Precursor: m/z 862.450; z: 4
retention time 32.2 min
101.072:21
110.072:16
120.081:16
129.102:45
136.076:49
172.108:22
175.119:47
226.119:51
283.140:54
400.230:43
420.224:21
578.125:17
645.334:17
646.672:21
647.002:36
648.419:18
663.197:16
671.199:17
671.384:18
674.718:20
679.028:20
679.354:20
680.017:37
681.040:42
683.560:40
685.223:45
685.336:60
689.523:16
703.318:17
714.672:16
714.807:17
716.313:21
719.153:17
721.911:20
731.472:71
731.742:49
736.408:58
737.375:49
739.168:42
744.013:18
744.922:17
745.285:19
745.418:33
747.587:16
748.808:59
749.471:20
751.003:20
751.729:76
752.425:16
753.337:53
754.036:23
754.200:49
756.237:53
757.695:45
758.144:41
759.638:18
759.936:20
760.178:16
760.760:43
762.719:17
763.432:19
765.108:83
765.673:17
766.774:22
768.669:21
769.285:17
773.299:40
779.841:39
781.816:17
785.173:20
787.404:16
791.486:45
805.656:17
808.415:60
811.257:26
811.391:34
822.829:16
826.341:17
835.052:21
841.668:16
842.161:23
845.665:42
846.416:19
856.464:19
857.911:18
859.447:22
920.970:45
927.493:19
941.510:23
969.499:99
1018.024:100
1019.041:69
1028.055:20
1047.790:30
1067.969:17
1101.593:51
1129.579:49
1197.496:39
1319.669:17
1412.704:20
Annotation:
- 175.119: y1+
- 400.230: y3+
- 856.464: y8+
- 927.493: y9+
- 1319.669: y13+
- 808.415: y16++
- 920.970: y18++
- 969.499: y19++
- 646.672: y19+++
- 1018.024: y20++
- 679.028: y20+++
- 859.447: y26+++
- 671.384: b6+
- 941.510: b9+
- 1129.579: b11+
- 420.224: y8-NH3++
- 1101.593: a11+
- 101.072: immonium Q
- 110.072: immonium H
- 647.002: y19+++ isotope
Leading candidate: LRAQTTAQASTPGQPPPQPQAPSHAAGQSALPQR with an M+1 precursor
Chance of being right: 90%
Other contenders: none close
Modifications: none
Source protein: E1A-binding protein p400 (EP400, Q96L91)
Location: 1554-1587
Stretches of unproven order: L1-T6, A7-Q8, S10-T11, P12-Q14, P17-Q18, P19-A21, P22-A25, G27-L31, P32-Q33

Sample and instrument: The biological material was derived from Homo sapiens. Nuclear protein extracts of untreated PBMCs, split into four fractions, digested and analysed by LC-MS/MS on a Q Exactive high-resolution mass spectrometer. Digestion was done with trypsin. Precursor fragmentation: HCD.